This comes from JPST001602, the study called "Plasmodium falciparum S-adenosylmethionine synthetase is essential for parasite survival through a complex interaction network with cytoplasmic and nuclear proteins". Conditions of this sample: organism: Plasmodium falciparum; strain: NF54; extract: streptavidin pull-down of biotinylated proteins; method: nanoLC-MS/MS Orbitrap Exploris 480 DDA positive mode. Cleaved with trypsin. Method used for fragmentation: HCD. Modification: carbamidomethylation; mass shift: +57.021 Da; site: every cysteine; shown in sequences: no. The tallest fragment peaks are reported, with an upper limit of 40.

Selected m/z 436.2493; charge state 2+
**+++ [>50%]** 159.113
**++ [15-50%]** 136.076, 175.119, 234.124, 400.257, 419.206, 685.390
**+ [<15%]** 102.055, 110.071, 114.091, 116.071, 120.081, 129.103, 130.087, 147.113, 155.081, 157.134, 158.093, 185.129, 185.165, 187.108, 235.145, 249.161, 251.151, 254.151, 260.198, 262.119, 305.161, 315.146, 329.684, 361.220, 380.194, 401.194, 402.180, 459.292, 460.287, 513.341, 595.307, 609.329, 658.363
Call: SVGDLPGVK 98%
PTMs: none; Formula: C38H66N10O13; Share of listed intensity explained: 48%; Bonds covered: 4 of 8; Observed mass: 870.484 Da; Order taken from the database: S1-V2, G3-D4, P6-V8
Annotation: y1-18 = 129.103; y1-17 = 130.087; y1 = 147.113; internal PG = 155.081; a2 = 159.113; b2 = 187.108; internal PGV = 254.151; y4 = 400.257; y5 = 513.341; y7 = 685.390